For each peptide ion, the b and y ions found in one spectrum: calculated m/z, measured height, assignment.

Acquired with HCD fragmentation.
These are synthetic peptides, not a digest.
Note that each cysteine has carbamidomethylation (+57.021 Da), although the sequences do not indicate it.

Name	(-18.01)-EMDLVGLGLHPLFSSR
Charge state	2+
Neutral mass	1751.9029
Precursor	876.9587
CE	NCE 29
Product m/z, Height, Ion
175.1190, 50, y1+
243.0798, 20, b2+
262.1510, 40, y2+
349.1830, 130, y3+
358.1067, 110, b3+
471.1908, 500, b4+
496.2514, 100, y4+
507.2800, 110, y9++
563.8220, 120, y10++
570.2592, 340, b5+
592.3328, 380, y11++
609.3355, 40, y5+
627.2807, 400, b6+
641.8669, 180, y12++
698.4090, 190, y13++
706.3882, 999, y6+
740.3647, 90, b7+
755.9225, 30, y14++
797.3862, 150, b8+
843.4471, 450, y7+
910.4703, 20, b9+
956.5312, 100, y8+
1013.5527, 579, y9+
1047.5292, 250, b10+
1126.6367, 90, y10+
1183.6582, 649, y11+
1257.6660, 30, b12+
1282.7267, 110, y12+
1404.7344, 40, b13+
1491.7665, 20, b14+

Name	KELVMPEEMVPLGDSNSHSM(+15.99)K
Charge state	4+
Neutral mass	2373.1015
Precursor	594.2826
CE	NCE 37
Product m/z, Height, Ion
147.1128, 110, y1+
258.1448, 130, b2+
294.1482, 110, y2+
349.6989, 20, b6++
360.1607, 20, y6++
371.2289, 80, b3+
381.1802, 230, y3+
396.8486, 200, y11+++
403.6767, 90, y7++
461.1902, 40, y8++
470.2973, 280, b4+
478.7415, 40, b8++
489.7009, 320, y9++
518.2391, 150, y4+
546.2429, 300, y10++
594.7693, 999, y11++
601.3378, 759, b5+
605.2712, 100, y5+
644.3035, 50, y12++
719.3141, 80, y6+
743.3392, 50, b20+++
806.3461, 250, y7+
827.4332, 220, b7+
921.3730, 110, y8+
956.4758, 709, b8+
978.3945, 899, y9+
1087.5162, 430, b9+
1091.4786, 320, y10+
1186.5846, 40, b10+
1188.5314, 100, y11+

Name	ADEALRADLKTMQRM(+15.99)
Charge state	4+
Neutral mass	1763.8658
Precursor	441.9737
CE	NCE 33
Product m/z, Height, Ion
166.0532, 170, y1+
187.0713, 310, b2+
291.1303, 30, y4++
316.1139, 100, b3+
322.1544, 50, y2+
341.6542, 40, y5++
405.7017, 200, y6++
422.5533, 40, y10+++
439.2273, 20, b12+++
450.2129, 280, y3+
460.2480, 60, y11+++
462.2437, 340, y7++
483.9270, 100, y12+++
526.9412, 200, y13+++
555.2758, 40, y9++
565.2835, 230, y14+++
581.2534, 410, y4+
633.3263, 30, y10++
656.3362, 639, b6+
682.3011, 999, y5+
689.8683, 40, y11++
725.3868, 140, y12++
810.3961, 60, y6+
842.4003, 20, b8+

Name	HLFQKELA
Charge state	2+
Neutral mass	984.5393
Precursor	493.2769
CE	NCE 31
Product m/z, Height, Ion
203.1390, 310, y2+
251.1503, 999, b2+
392.2110, 659, b6++
398.2187, 220, b3+
448.7531, 360, b7++
460.2766, 180, y4+
526.2772, 250, b4+
654.3722, 250, b5+
735.4036, 210, y6+
783.4148, 170, b6+

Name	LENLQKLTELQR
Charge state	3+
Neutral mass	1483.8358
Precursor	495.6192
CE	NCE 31
Product m/z, Height, Ion
175.1190, 170, y1+
243.1339, 509, b2+
303.1775, 140, y2+
357.1768, 230, b3+
380.2216, 30, y6++
416.2616, 360, y3+
444.2691, 150, y7++
470.2609, 60, b4+
508.2984, 90, y8++
545.3042, 410, y4+
564.8404, 190, y9++
621.8619, 819, y10++
646.3519, 999, y5+
686.3832, 509, y11++
726.4145, 50, b6+
759.4359, 769, y6+
839.4985, 20, b7+
887.5309, 470, y7+
1015.5895, 220, y8+
1128.6736, 20, y9+

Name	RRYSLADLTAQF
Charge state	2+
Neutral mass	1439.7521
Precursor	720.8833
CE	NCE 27
Product m/z, Height, Ion
431.7301, 999, b7++
574.3146, 143, b10++
579.3137, 285, y5+
638.3439, 714, b11++
862.4530, 428, b7+

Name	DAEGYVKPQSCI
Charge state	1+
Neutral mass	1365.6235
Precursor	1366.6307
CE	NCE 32
Product m/z, Height, Ion
187.0713, 150, b2+
292.1326, 40, y2+
316.1139, 140, b3+
373.1354, 559, b4+
379.1646, 110, y3+
507.2232, 40, y4+
536.1987, 879, b5+
604.2759, 999, y5+
635.2672, 350, b6+
732.3709, 649, y6+
763.3621, 30, b7+
831.4393, 100, y7+
860.4149, 70, b8+
988.4734, 50, b9+
994.5026, 30, y8+
1051.5240, 60, y9+
1075.5055, 20, b10+
1235.5361, 10, b11+
1251.6038, 40, y11+

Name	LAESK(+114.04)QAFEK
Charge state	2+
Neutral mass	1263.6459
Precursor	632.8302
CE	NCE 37
Product m/z, Height, Ion
147.1128, 589, y1+
185.1284, 999, b2+
276.1554, 390, y2+
314.1711, 80, b3+
401.2031, 70, b4+
423.2238, 569, y3+
476.2484, 170, y7++
494.2609, 789, y4+
495.2562, 90, b8++
622.3195, 609, y5+
864.4574, 330, y6+
951.4894, 759, y7+
1080.5320, 539, y8+
1151.5691, 280, y9+

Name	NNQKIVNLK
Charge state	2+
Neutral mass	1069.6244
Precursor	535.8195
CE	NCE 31
Product m/z, Height, Ion
147.1128, 999, y1+
229.0931, 220, b2+
260.1969, 380, y2+
357.1517, 190, b3+
374.2398, 230, y3+
473.3082, 340, y4+
478.7980, 290, y8++
586.3923, 480, y5+
598.3307, 140, b5+
714.4872, 310, y6+
811.4421, 140, b7+
842.5458, 160, y7+

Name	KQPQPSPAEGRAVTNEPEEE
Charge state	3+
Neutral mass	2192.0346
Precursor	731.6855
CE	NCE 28
Product m/z, Height, Ion
148.0604, 220, y1+
257.1608, 60, b2+
277.1030, 100, y2+
333.6821, 20, b6++
382.2085, 10, b7++
406.1456, 20, y3+
482.2722, 70, b4+
503.1984, 430, y4+
588.8096, 20, b11++
624.3282, 30, b12++
632.2410, 20, y5+
666.3569, 30, b6+
673.8624, 200, b13++
724.3862, 70, b14++
781.4077, 170, b15++
845.9290, 999, b16++
847.3316, 20, y7+
894.4554, 20, b17++
958.9767, 350, b18++
963.4894, 10, b9+
1023.4980, 130, b19++

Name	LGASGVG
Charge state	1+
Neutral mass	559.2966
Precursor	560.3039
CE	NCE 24
Product m/z, Height, Ion
171.1128, 20, b2+
242.1499, 20, b3+
319.1612, 130, y4+
329.1819, 130, b4+
386.2034, 190, b5+
390.1983, 40, y5+
447.2198, 30, y6+
485.2718, 999, b6+

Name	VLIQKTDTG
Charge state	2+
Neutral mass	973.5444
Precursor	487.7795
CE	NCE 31
Product m/z, Height, Ion
177.0870, 80, y2+
213.1598, 769, b2+
326.2438, 40, b3+
381.7032, 220, y7++
393.1616, 20, y4+
438.2453, 20, y8++
521.2566, 500, y5+
649.3151, 639, y6+
683.4450, 10, b6+
762.3992, 999, y7+
798.4720, 40, b7+
875.4833, 190, y8+

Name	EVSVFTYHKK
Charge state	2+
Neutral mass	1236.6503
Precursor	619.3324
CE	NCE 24
Product m/z, Height, Ion
147.1128, 120, y1+
229.1183, 340, b2+
275.2078, 130, y2+
316.1503, 160, b3+
412.2267, 50, y6++
412.2667, 90, y3+
415.2187, 70, b4+
461.7609, 80, y7++
505.2769, 879, y8++
546.2797, 20, b9++
554.8111, 190, y9++
575.3300, 150, y4+
676.3777, 350, y5+
823.4461, 889, y6+
922.5145, 210, y7+
963.4570, 70, b8+
1009.5466, 999, y8+
1091.5520, 120, b9+

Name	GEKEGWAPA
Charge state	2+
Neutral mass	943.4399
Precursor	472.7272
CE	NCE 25
Product m/z, Height, Ion
187.0713, 30, b2+
187.1077, 999, y2+
258.1448, 80, y3+
379.6770, 10, b7++
428.2034, 30, b8++
501.2456, 30, y5+
687.3097, 70, b6+
758.3468, 500, b7+